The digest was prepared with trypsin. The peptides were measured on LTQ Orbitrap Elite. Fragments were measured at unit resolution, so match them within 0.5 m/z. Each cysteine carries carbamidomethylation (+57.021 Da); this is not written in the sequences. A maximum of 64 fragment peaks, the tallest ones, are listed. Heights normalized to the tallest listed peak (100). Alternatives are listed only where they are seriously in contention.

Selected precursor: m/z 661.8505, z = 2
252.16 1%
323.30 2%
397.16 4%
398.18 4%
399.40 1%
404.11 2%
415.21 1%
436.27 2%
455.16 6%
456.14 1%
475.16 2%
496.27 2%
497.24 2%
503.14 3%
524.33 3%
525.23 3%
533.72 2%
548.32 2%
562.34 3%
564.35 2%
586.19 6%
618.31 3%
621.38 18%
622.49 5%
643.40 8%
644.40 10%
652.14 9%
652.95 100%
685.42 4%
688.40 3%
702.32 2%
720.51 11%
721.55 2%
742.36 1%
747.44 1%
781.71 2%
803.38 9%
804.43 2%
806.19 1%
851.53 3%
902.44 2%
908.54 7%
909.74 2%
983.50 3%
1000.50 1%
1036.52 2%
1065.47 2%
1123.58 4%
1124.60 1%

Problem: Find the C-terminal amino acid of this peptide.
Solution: Arginine, R.

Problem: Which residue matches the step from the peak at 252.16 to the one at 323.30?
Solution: The separation is 71.14, consistent with alanine (A) at residue mass 71.04.

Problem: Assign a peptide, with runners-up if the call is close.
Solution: QASQGMVGQLAAR[Label:13C(6)] (high)

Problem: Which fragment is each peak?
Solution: 652.95 = p-H2O(2+) | 621.38 = y6 | 720.51 = y7 | 908.54 = y9 | 455.16 = b5-NH3 | 586.19 = b6-NH3 | 622.49 = y6+i | 398.18 = b4-NH3 | 397.16 = b4-H2O | 685.42 = b7-NH3 | 1123.58 = y11 | 851.53 = y8 | 562.34 = y11(2+) | 983.50 = b10-NH3 | 323.30 = y3 | 436.27 = y4 | 702.32 = b7 | 564.35 = y5 | 721.55 = y7+i | 415.21 = b4 | 456.14 = b5-NH3+i | 252.16 = y2 | 742.36 = b8-NH3 | 1000.50 = b10

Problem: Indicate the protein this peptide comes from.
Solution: RuvB-like 2 (RUVBL2, Q9Y230), residues 41 to 53.